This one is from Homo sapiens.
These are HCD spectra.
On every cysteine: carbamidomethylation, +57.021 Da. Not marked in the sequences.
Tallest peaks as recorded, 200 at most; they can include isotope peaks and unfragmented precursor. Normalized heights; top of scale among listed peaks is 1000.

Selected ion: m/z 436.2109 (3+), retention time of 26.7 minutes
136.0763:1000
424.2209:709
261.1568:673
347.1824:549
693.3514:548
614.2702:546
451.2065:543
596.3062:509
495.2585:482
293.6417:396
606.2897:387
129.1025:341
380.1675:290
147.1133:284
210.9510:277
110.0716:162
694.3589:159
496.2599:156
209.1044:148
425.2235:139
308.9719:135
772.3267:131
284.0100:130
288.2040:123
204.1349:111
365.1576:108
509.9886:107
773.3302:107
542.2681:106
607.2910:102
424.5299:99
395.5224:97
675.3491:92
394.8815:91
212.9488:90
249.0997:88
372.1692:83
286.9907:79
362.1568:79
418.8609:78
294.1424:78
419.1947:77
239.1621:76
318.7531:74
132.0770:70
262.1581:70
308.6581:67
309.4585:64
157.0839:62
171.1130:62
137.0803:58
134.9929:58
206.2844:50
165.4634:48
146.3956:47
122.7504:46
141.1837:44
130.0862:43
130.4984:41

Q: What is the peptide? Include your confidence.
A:
1) NQHAYPTAYGGK - 0.99

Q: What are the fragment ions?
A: imm. H (110.0716); y(1)-H2O (129.1025); y(1)-NH3 (130.0862); imm. Y (136.0763); imm. Y 13C (137.0803); y(1) (147.1133); y(2) (204.1349); int. HA (209.1044); y(3) (261.1568); y(3) 13C (262.1581); y(7)++ (347.1824); b(3)-H2O (362.1568); int. HAY (372.1692); b(3) (380.1675); y(4) (424.2209); y(4) 13C (425.2235); b(4) (451.2065); y(5) (495.2585); y(5) 13C (496.2599); y(6) (596.3062); b(5) (614.2702); y(7)-H2O (675.3491)

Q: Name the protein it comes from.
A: Dermokine (DMKN, Q6E0U4), residues 434 to 445.